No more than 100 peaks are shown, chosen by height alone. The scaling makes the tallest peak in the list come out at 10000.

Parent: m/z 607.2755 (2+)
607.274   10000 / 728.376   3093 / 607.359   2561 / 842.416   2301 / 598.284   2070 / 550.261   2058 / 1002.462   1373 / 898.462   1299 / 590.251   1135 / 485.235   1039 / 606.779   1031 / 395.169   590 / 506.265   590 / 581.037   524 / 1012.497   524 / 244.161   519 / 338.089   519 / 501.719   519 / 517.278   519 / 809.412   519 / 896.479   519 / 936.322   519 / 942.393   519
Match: NPC(cam)NPNLC(cam)PK
Confidence: 99%
Mods: carbamidomethylation on C3 and carbamidomethylation on C8; Elemental formula: C49H80N16O16S2; Monoisotopic mass: 1212.5380 Da; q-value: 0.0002; Protein's organism: Mus musculus; Precursor neutral mass: 1212.536 Da
Peak annotations:
- y2, 244.161
- y8++, 501.719
- y4, 517.278
- y9++, 550.261
- prec++, 607.274
- y6, 728.376
- y7, 842.416
- y8, 1002.462

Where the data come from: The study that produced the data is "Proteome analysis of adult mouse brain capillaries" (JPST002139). The sample originates from Mus musculus. Sample conditions: time: adult. Peptides were produced with trypsin as the protease. The peptides were measured on TripleTOF 5600.